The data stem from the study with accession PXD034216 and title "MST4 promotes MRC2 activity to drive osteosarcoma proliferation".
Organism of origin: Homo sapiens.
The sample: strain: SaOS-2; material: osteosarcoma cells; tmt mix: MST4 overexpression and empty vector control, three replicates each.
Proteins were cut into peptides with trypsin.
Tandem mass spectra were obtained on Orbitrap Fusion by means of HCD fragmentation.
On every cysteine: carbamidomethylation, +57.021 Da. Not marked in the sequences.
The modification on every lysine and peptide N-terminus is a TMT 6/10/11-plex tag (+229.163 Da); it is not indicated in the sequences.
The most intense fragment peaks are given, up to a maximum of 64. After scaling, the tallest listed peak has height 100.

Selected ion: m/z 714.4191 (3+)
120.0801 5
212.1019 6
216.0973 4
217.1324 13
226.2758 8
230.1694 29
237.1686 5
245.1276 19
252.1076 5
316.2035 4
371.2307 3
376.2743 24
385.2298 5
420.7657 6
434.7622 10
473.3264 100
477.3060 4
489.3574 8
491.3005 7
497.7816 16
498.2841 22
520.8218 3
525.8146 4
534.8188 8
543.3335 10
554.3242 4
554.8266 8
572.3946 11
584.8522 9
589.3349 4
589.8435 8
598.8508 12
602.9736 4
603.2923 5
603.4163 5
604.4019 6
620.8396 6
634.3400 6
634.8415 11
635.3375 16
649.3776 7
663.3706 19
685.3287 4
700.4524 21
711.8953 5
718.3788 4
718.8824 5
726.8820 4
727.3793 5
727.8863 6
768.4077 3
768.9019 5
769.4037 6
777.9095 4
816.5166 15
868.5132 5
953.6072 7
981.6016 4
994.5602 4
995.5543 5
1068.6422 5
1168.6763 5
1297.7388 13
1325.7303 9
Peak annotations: [(473.3264, "y(2)"), (230.1694, "cleaved tag"), (376.2743, "y(1)"), (663.3706, "b(10)(2+)"), (245.1276, "internal-PF"), (816.5166, "y(5)"), (217.1324, "internal-PF-CO"), (1297.7388, "a(10)"), (598.8508, "b(9)(2+)"), (572.3946, "y(3)"), (434.7622, "b(6)(2+)"), (1325.7303, "b(10)"), (589.8435, "b(9)-H2O(2+)"), (534.8188, "b(8)(2+)"), (491.3005, "b(7)(2+)"), (953.6072, "a(7)"), (212.1019, "internal-PN"), (711.8953, "b(11)(2+)"), (868.5132, "b(6)"), (237.1686, "y(2)(2+)"), (120.0801, "Imm-F"), (1068.6422, "b(8)"), (385.2298, "b(5)(2+)"), (981.6016, "b(7)"), (216.0973, "internal-NT"), (525.8146, "b(8)-H2O(2+)")]
Top hit: ARPNTVISQEPFVPK - 0.98
Modifications: only the fixed ones | Formula: C92[13C]8H163N23[15N]2O26 | Calculated mass: 2140.2410 Da | Share of listed intensity explained: 58% | Cleavages seen: 10 of 14 | Protein's organism: Homo sapiens